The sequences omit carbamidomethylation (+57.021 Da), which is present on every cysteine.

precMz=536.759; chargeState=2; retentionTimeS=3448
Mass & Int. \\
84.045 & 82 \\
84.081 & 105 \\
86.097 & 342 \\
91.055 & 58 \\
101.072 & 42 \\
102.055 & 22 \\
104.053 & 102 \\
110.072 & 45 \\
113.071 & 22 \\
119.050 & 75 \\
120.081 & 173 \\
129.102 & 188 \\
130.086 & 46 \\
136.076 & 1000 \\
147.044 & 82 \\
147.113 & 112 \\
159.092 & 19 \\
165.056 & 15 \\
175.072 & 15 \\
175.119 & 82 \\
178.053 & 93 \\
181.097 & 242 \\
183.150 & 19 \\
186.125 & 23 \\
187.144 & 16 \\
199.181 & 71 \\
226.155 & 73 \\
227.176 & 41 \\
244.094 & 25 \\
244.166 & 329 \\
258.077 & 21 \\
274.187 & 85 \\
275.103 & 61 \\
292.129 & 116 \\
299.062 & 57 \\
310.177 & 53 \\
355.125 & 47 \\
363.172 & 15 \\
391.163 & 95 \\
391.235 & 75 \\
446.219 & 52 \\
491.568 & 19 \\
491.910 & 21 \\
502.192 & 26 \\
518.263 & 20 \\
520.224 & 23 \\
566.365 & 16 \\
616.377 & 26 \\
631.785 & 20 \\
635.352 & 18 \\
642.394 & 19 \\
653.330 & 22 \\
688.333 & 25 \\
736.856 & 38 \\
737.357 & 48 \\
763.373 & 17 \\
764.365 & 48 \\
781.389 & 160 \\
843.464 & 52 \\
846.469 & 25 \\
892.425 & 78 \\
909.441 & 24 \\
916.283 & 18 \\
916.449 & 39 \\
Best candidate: YQQDFFPK, 99%
Mods: none; Chemical formula: C52H69N11O14; Share of listed intensity explained: 58%; Protein's organism: Homo sapiens; Neutral mass: 1071.503 Da; Residues the ladder does not order: D4-F5
Fragment matches:
| m/z | ion |
|---|---|
| 84.045 | Q-NH3 immonium |
| 84.081 | K-NH3 immonium |
| 101.072 | Q immonium |
| 120.081 | F immonium |
| 129.102 | y1-H2O |
| 130.086 | y1-NH3 |
| 136.076 | Y immonium |
| 147.113 | y1 |
| 226.155 | y2-H2O |
| 244.094 | int. QD |
| 244.166 | y2 |
| 275.103 | b2-NH3 |
| 292.129 | b2 |
| 391.163 | int. QDF |
| 391.235 | y3 |
| 446.219 | y7-H2O(2+) |
| 653.330 | y5 |
| 763.373 | y6-H2O |
| 764.365 | y6-NH3 |
| 781.389 | y6 |
| 892.425 | y7-NH3 |
| 909.441 | y7 |

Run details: The sample was obtained from Homo sapiens. Conditions of this sample: material: cells; genotype: EGFR S1039A; treatment: EGF; extract: EGFR immunoprecipitate; method: AP-MS, Q Exactive. The spectra were recorded with HCD fragmentation.